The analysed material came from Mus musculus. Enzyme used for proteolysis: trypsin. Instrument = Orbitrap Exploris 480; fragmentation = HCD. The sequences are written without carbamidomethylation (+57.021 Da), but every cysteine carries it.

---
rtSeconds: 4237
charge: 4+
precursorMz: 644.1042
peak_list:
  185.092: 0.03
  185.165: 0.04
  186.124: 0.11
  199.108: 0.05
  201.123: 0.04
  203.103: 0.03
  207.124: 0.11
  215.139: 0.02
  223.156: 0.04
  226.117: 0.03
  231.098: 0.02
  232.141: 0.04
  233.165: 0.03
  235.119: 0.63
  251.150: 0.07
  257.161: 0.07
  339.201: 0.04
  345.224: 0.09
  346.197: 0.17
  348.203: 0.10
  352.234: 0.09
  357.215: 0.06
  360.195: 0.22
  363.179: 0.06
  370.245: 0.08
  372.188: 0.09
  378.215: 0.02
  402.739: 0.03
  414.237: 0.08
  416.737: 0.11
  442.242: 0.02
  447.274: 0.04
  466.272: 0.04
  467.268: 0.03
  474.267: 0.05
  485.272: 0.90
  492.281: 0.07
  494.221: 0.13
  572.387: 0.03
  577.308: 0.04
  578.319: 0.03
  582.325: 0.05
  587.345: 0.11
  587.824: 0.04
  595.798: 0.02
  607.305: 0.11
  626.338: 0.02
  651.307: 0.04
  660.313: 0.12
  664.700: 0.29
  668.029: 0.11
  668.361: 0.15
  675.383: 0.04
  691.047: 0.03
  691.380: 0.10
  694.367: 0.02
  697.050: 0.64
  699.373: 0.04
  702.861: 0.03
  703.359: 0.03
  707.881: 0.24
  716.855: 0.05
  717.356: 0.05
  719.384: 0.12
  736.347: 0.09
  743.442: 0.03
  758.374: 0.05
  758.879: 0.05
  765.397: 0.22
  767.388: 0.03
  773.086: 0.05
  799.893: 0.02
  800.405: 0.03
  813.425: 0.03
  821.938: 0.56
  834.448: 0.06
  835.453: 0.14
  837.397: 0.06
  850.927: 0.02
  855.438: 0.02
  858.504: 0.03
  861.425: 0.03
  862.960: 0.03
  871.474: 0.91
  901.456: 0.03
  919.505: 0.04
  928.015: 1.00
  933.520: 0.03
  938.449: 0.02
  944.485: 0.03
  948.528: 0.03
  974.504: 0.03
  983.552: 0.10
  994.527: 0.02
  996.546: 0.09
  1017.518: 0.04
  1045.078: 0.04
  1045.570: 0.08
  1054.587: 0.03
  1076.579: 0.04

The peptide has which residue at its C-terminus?
Arginine, symbol R.

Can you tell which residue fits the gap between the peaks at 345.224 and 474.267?
Delta = 129.043; match: glutamate (E) (residue mass 129.043).

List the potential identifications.
- AGKLDPHLVLDQLRCNGVLEGIR	very high, 99%

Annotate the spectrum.
| m/z | ion |
|---|---|
| 345.224 | y3 |
| 474.267 | y4 |
| 743.442 | y7 |
| 1017.518 | y9 |
| 707.881 | y12++ |
| 765.397 | y13++ |
| 821.938 | y14++ |
| 871.474 | y15++ |
| 928.015 | y16++ |
| 996.546 | y17++ |
| 664.700 | y17+++ |
| 1045.078 | y18++ |
| 697.050 | y18+++ |
| 773.086 | y20+++ |
| 257.161 | b3 |
| 370.245 | b4 |
| 485.272 | b5 |
| 582.325 | b6 |
| 719.384 | b7 |
| 360.195 | b7++ |
| 416.737 | b8++ |
| 466.272 | b9++ |
| 699.373 | y12-NH3++ |
| 813.425 | y14-NH3++ |
| 862.960 | y15-NH3++ |
| 919.505 | y16-NH3++ |
| 352.234 | b4-H2O |
| 186.124 | internal GK |
| 207.124 | internal PH-CO |
| 223.156 | internal HL-CO |
| 235.119 | internal PH |
| 251.150 | internal HL |
| 348.203 | internal PHL |
| 357.215 | internal KLD |
| 414.237 | internal GKLD |
| 447.274 | internal PHLV |
| 675.383 | internal PHLVLD |

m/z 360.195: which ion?
The ion b7++ gives the peak at m/z 360.195; it corresponds to the first 7 residues (AGKLDPH), charge 2+.

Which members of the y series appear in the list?
y3, y4, y7, y9, y12, y13, y14, y15, y16, y17, y18 and y20.